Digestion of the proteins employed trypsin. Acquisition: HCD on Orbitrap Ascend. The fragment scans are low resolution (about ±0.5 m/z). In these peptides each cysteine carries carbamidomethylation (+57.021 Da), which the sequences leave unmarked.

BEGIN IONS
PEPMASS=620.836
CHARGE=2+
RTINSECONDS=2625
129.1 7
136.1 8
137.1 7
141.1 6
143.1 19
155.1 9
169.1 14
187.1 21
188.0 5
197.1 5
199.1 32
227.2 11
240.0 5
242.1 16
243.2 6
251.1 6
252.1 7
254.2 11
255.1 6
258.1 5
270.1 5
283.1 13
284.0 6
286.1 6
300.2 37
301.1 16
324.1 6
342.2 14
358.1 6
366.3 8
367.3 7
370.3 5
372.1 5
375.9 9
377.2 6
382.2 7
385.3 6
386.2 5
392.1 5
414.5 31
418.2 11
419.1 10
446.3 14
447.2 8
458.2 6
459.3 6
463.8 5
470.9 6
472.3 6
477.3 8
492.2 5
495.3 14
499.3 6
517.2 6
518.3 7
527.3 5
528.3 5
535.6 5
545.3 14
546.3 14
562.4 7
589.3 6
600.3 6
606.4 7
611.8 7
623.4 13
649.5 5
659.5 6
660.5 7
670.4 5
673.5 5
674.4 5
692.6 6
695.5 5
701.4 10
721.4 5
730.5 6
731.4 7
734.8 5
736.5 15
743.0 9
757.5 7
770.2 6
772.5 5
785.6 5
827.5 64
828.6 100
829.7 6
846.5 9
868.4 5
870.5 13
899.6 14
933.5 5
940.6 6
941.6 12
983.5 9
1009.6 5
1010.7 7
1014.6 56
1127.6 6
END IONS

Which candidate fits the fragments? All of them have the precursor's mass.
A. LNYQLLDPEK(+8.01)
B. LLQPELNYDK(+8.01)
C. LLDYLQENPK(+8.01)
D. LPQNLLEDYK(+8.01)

It's C: LLDYLQENPK(+8.01).

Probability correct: 0.99
Peak annotations:
136.1 imm. Y
155.1 y1
199.1 a2
227.2 b2
252.1 y2
342.2 b3
366.3 y3
495.3 y4
606.4 y5-NH3
623.4 y5
736.5 y6
899.6 y7
1014.6 y8
1127.6 y9